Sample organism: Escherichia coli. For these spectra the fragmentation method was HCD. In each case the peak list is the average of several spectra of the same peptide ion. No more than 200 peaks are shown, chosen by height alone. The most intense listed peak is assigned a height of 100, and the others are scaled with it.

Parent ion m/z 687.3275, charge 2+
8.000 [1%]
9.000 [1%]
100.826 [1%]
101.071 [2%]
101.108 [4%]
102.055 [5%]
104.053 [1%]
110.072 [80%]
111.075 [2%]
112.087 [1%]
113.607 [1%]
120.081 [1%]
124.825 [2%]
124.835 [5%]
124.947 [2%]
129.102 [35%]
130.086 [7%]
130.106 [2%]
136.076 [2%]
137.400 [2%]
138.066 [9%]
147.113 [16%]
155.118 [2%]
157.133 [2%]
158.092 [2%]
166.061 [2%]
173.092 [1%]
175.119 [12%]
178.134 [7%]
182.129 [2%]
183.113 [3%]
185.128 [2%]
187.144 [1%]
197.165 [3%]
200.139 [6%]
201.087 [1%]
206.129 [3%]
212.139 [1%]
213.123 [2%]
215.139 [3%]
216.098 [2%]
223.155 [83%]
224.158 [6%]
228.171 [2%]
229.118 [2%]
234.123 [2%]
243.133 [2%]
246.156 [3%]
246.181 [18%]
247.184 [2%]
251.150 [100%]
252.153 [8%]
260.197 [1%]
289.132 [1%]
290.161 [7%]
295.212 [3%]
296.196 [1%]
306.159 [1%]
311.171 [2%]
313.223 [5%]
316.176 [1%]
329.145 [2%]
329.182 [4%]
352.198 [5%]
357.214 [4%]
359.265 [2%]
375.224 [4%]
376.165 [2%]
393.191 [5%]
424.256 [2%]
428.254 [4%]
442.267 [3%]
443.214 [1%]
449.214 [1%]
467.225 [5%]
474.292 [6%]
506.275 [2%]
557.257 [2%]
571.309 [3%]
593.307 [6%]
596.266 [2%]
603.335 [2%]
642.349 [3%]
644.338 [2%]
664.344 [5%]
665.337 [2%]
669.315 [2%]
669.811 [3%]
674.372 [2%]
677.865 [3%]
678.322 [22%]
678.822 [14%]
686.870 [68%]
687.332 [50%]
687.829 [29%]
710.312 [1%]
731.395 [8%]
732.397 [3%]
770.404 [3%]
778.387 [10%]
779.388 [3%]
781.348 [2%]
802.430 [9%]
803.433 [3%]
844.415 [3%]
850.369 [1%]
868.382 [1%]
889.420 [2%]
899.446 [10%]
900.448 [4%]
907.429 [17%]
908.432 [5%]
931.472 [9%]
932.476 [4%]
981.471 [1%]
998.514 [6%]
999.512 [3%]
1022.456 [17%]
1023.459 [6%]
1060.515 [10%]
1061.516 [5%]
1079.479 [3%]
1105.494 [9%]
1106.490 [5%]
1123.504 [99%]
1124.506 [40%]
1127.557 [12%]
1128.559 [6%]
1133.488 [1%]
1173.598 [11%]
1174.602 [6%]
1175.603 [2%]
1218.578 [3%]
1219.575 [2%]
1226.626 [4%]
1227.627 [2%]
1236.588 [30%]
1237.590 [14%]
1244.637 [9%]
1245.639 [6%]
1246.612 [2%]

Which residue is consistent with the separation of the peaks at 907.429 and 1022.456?
The match is aspartate (D): gap 115.027, residue mass 115.027.

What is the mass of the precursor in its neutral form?
1372.640 Da, obtained as 2 × (m/z − 1.00728).

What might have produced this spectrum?
HLTDENASISMR 0.99

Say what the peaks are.
102.055 immonium E
104.053 immonium M
110.072 immonium H
111.075 immonium H isotope
112.087 immonium R-NH3
158.092 y1-NH3
175.119 y1
187.144 internal LT-CO
215.139 internal LT
223.155 a2
224.158 a2 isotope
251.150 b2
252.153 b2 isotope
289.132 y2-NH3
306.159 y2
352.198 b3
376.165 y3-NH3
393.191 y3
449.214 b4-H2O
467.225 b4
506.275 y4
593.307 y5
596.266 b5
664.344 y6
665.337 y6 isotope
678.322 prec-H2O++
678.822 prec-H2O++ isotope
687.332 prec++
687.829 prec++ isotope
710.312 b6
778.387 y7
779.388 y7 isotope
781.348 b7
850.369 b8-H2O
868.382 b8
889.420 y8-H2O
907.429 y8
908.432 y8 isotope
981.471 b9
1022.456 y9
1023.459 y9 isotope
1105.494 y10-H2O
1106.490 y10-H2O isotope
1123.504 y10
1124.506 y10 isotope
1218.578 y11-H2O
1219.575 y11-H2O isotope
1236.588 y11
1237.590 y11 isotope

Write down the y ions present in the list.
y1, y2, y3, y4, y5, y6, y7, y8, y9, y10 and y11.

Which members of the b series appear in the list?
b2, b3, b4, b5, b6, b7, b8 and b9.